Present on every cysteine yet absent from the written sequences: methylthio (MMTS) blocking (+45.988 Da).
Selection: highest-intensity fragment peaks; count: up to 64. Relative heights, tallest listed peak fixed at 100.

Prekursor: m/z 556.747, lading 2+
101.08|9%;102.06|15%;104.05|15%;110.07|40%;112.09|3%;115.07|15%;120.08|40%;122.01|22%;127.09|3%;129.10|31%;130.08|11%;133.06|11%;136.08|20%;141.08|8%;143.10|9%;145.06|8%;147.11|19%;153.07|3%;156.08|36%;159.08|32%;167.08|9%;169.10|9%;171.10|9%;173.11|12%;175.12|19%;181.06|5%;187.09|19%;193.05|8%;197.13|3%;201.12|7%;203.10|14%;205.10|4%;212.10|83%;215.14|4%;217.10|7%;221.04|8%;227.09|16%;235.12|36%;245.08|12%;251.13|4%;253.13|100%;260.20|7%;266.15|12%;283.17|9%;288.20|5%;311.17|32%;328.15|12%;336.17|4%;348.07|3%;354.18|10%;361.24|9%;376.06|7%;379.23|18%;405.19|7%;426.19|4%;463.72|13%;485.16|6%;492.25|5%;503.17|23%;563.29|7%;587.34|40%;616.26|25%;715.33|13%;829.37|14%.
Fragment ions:
| m/z | ion |
|---|---|
| 156.08 | y1+ +H |
| 253.13 | y2+ +P |
| 354.18 | y3+ +T |
| 503.17 | y4+ +C |
| 616.26 | y5+ +I |
| 715.33 | y6+ +V |
| 829.37 | y7+ +N |
| 463.72 | y8++ +P |
| 336.17 | y3-H2O+ |
| 485.16 | y4-H2O+ |
| 311.17 | int PNV |
| 110.07 | imm(H) |
Proposed sequence: DAPNVICTPH
Chance of being right: 0.99
Elemental formula: C46H73N13O15S2 | Calculated monoisotopic mass: 1111.4791 Da | Neutral mass: 1111.479 Da

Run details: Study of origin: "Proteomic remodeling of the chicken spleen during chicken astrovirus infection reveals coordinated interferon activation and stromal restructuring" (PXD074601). Species of origin: Gallus gallus. The digest was prepared with trypsin. Acquisition instrument: Q Exactive.